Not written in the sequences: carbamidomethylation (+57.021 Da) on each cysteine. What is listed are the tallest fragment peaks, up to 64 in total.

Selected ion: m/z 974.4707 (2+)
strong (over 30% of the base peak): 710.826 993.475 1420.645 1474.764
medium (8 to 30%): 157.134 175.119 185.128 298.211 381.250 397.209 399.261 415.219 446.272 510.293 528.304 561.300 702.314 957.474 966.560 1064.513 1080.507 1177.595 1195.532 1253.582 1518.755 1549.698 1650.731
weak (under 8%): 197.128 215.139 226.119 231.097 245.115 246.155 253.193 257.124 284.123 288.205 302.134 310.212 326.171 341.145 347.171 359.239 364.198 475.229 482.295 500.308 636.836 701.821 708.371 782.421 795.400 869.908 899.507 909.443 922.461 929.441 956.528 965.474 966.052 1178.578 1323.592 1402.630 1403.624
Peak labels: 175.119 [y1+ +R], 246.155 [y2+ +A], 359.239 [y3+ +L], 446.272 [y4+ +S], 561.300 [y5+ +N[+0.9840]], 708.371 [y6+ +F], 795.400 [y7+ +S], 909.443 [y8+ +N], 1080.507 [y10+ +GN], 1195.532 [y11+ +D], 1323.592 [y12+ +Q], 1420.645 [y13+ +P], 710.826 [y13++], 1549.698 [y14+ +E], 1650.731 [y15+ +T], 185.128 [b2+ +AL], 298.211 [b3+ +L], 399.261 [b4+ +T], 528.304 [b5+ +E], 1402.630 [y13-H2O+], 1403.624 [y13-NH3+], 701.821 [y13-H2O++], 702.314 [y13-NH3++], 381.250 [b4-H2O+], 510.293 [b5-H2O+], 157.134 [a2+], 500.308 [a5+], 965.474 [precursor-H2O++], 197.128 [LT-H2O internal], 215.139 [LT internal], 226.119 [PQ internal], 231.097 [TE internal], 341.145 [PQD internal]
ID: ALLTEPQDGNNSFN[+0.9840]SLAR
ID confidence: secure, 99%
Other candidates: n/a
Modifications: deamidation on N14; Formula: C82H130N24O31; Calculated mass: 1946.9334 Da; Error: -3.4 ppm; Intensity explained: 64%; Bond coverage: 15 of 17; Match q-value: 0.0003; Measured neutral mass: 1946.927 Da

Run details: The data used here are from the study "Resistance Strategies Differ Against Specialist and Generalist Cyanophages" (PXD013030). Experimental condition: organism: Synechococcus; treatment: cyanophage infection. Cleaved with trypsin. Fragmentation was carried out by HCD, with Q Exactive as the instrument.